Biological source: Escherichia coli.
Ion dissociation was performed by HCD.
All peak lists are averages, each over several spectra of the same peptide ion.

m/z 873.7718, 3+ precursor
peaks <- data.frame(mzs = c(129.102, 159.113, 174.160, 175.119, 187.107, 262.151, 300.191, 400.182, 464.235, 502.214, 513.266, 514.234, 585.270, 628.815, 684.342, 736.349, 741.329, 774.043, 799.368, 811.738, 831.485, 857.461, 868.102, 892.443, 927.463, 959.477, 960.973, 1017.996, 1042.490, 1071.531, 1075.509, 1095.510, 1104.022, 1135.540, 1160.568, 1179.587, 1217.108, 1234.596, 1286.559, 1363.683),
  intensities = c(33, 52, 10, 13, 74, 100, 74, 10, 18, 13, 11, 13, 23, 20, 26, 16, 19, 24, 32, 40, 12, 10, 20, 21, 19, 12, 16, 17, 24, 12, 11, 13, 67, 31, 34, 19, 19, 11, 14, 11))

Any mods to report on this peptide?
Negative.

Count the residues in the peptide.
The peptide has 24 residues.

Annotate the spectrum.
262.15: y_2
300.19: b_3
187.11: b_2
1104.02: y_20^2+
159.11: a_2
811.74: y_22^3+
1160.57: y_21^2+
799.37: y_7
684.34: y_6
774.04: y_21^3+
1042.49: y_9
585.27: y_5
892.44: y_16^2+
628.82: y_11^2+
868.10: prec-17^3+
927.46: y_8
1217.11: y_22^2+
1179.59: b_22^2+
464.24: y_8^2+
960.97: y_17^2+
514.23: y_4
1095.51: y_20-17^2+
175.12: y_1
959.48: b_18-18^2+
1363.68: b_13
1075.51: y_19^2+
400.18: internal LGDN

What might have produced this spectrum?
SVLLGDNHGLEIDTLDKDVAHDSR, 0.99